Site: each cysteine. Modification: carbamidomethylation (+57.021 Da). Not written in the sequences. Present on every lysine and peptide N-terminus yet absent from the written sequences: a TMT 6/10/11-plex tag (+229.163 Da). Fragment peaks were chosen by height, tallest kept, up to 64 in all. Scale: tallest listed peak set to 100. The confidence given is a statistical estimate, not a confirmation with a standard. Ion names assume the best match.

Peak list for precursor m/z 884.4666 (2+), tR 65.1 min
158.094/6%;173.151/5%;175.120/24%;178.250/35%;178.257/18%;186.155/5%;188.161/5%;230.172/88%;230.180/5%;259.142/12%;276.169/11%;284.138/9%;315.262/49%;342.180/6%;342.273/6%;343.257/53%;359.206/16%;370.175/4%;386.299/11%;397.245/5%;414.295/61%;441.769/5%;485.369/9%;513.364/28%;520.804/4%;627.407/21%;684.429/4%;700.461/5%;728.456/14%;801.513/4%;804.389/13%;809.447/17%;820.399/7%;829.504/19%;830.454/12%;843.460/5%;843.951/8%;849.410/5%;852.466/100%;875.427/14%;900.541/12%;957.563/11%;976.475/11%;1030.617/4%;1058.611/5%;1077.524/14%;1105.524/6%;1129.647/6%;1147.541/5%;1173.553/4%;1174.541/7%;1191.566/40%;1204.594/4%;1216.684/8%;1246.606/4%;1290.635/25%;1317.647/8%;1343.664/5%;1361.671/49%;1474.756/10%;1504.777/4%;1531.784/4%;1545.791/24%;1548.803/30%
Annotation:
175.120  y1 +R
276.169  y2 +T
343.257  b1 +I
414.295  b2 +A
513.364  b3 +V
627.407  b4 +N
728.456  b5 +T
829.504  b6 +T
900.541  b7 +A
957.563  b8 +G
1058.611  b9 +T
1129.647  b10 +A
1216.684  b11 +S
158.094  y1-NH3
259.142  y2-NH3
359.206  y3-CH4SO
804.389  y8-CH4SO
875.427  y9-CH4SO
976.475  y10-CH4SO
1077.524  y11-CH4SO
1191.566  y12-CH4SO
1290.635  y13-CH4SO
1361.671  y14-CH4SO
1474.756  b13-H2O
315.262  a1
386.299  a2
485.369  a3
700.461  a5
801.513  a6
1030.617  a9
852.466  precursor-CH4SO^2+
230.172  cleaved tag
Top candidate: IAVNTTAGTASEM[Oxidation]TR
Est. probability: 0.99
Next best: none in contention
Chemical formula: C69[13C]4H127N20[15N]O27S
Precursor mass error: +8.5 ppm
Intensity explained: 73%
Cleavages seen: 13 of 14
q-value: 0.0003
Peptide ends: one end was not made by the enzyme
Order taken from the database: E12-M13

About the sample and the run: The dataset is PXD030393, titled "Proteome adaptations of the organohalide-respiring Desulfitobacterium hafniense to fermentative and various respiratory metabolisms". Taxon: Desulfitobacterium hafniense DCB-2. The sample: strain: DCB-2; material: cells; extract: OFF-Gel peptide fraction; fraction: 02. Proteins were cut into peptides with trypsin. For these measurements the instrument was Orbitrap Fusion Lumos and fragmentation was done by HCD.